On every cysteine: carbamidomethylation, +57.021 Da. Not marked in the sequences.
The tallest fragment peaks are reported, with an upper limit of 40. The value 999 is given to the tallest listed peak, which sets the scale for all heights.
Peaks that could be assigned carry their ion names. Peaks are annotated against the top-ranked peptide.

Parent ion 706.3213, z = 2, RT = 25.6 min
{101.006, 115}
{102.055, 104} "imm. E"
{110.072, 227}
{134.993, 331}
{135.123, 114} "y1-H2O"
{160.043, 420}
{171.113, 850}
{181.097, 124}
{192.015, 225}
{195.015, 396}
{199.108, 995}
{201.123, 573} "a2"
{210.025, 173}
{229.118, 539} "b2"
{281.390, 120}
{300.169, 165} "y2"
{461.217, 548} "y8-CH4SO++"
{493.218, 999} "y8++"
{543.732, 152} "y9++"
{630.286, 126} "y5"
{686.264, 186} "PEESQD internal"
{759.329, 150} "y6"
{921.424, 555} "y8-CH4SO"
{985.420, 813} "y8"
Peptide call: VEPTPEESQDM(ox)K(+6), probability 99%
Modifications: oxidation on M11 and a heavy SILAC label on K12
Chemical formula: C51[13C]6H92N14O25S
Calculated mass: 1410.6280 Da
Matched intensity: 56%
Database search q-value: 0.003
Protein match: POU domain, class 5, transcription factor 1 (Pou5f1, P20263)
Location: 122-133
Order not fixed by the main ion series: V1-E2, P5-E6, S8-D10, M11-K12

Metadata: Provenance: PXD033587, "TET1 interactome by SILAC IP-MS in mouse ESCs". The sample material stems from Mus musculus. Experimental condition: material: embryonic stem cells; silac mix: Tet1 FLAG IP (light) vs empty vector IP (heavy). Protease: trypsin. Setup: LTQ Orbitrap Velos, HCD.